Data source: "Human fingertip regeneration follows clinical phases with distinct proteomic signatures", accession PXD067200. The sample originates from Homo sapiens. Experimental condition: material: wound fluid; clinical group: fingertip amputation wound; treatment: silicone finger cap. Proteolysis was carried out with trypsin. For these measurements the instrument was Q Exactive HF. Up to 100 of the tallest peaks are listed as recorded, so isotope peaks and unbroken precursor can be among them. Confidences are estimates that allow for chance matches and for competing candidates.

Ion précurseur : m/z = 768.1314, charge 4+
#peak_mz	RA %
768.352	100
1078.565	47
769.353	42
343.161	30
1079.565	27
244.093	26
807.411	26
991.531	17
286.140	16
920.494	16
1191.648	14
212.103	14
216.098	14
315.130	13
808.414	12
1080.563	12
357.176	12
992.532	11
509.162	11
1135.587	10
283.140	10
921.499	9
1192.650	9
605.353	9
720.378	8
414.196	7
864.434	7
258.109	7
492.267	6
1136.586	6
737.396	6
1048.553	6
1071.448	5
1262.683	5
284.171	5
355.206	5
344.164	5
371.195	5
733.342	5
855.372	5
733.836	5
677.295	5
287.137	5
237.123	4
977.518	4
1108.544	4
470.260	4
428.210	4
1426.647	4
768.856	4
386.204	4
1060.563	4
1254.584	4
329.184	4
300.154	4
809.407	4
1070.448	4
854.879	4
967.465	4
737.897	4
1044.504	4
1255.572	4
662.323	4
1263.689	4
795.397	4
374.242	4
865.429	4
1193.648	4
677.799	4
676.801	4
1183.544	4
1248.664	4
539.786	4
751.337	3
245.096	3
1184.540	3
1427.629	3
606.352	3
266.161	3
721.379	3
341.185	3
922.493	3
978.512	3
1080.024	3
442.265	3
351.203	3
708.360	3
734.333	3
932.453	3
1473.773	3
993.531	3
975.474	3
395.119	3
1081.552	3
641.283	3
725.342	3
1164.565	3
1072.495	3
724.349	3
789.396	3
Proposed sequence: [Carbamidomethyl]-VADALTNAVAHVDDM[Oxidation]PNALSALSDLHAHK
Confidence in the match: about even, 40%
Other contenders: VADALTNAVAH[Carbamidomethyl]VDDM[Oxidation]PNALSALSDLHAHK - less likely, 10%; VAD[Carbamidomethyl]ALTNAVAHVDDM[Oxidation]PNALSALSDLHAHK - less likely, 10%; other - about even, 40%
The doubt is over which residue is modified.
Precursor neutral mass: 3068.496 Da
Annotated peaks, assuming the first:
  258.109 int(ADA)
  266.161 y2-H2O
  283.140 int(PNA)
  284.171 y2
  287.137 int(TNA)
  300.154 int(DAL)
  329.184 int(LTN)
  343.161 b3
  344.164 b3 13C
  355.206 y3
  371.195 int(ADAL)
  386.204 a4
  414.196 b4
  492.267 y4
  539.786 y10 2+
  605.353 y5
  606.352 y5 13C
  720.378 y6
  721.379 y6 13C
  725.342 b14 2+
  737.396 y14 2+
  737.897 y14 2+ 13C
  789.396 y7-H2O
  795.397 b8-H2O
  807.411 y7
  808.414 y7 13C
  920.494 y8
  921.499 y8 13C
  975.474 y18 2+
  991.531 y9
  992.532 y9 13C
  993.531 y9 13C2
  1060.563 y10-H2O
  1078.565 y10
  1079.565 y10 13C
  1080.563 y10 13C2
  1164.565 y22 2+
  1191.648 y11
  1192.650 y11 13C
  1193.648 y11 13C2
  1262.683 y12
  1263.689 y12 13C
  1473.773 y14